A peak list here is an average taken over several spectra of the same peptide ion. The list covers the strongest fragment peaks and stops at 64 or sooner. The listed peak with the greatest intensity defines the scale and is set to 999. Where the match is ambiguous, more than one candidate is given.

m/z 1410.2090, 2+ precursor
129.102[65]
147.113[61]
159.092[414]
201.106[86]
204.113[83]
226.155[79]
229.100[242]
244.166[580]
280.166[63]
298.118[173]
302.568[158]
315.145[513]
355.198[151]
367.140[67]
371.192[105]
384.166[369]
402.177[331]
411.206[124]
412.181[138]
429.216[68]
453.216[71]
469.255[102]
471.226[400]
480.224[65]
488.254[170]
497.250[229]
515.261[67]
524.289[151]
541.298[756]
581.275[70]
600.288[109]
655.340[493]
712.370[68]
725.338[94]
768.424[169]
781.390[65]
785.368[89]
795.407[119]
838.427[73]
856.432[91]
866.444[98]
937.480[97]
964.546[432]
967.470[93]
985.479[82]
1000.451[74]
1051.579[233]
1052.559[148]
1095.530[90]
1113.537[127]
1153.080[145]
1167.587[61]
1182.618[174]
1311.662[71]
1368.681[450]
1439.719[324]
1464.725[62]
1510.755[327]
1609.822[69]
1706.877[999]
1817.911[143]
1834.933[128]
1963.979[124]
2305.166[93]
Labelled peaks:
y1: 147.113
y2: 244.166
y5: 541.298
y6: 655.340
y7: 768.424
y9: 964.546
y10: 1051.579
y11: 1182.618
y12: 1311.662
y13: 1368.681
y14: 1439.719
y15: 1510.755
y16: 1609.822
y17: 1706.877
y18: 1834.933
y19: 1963.979
y22: 2305.166
y22^2: 1153.080
b2: 315.145
b3: 402.177
b4: 515.261
b7: 856.432
b8: 985.479
b9: 1113.537
y1-H2O: 129.102
y2-H2O: 226.155
y3-H2O: 355.198
y18-NH3: 1817.911
b2-NH3: 298.118
b3-H2O: 384.166
b4-H2O: 497.250
b6-H2O: 725.338
b7-H2O: 838.427
b8-H2O: 967.470
b9-H2O: 1095.530
int PM-CO: 201.106
int PM: 229.100
int LEQ: 371.192
int NPAE: 412.181
int SLPM: 429.216
int PMLE: 471.226
Imm-W: 159.092
Interpretation: WQSLPMLEQPVAAGEMSPVINPAEPK
Match probability: 99%
Alternative assignments: nothing close
Modifications: none | Formula: C126H199N31O38S2 | Theoretical neutral mass: 2818.4034 Da | Explained intensity: 82% | Order not shown by the fragments: W1-Q2, P5-L7, P18-V19, P22-E24

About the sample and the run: The material is from Escherichia coli. The fragmentation method was HCD.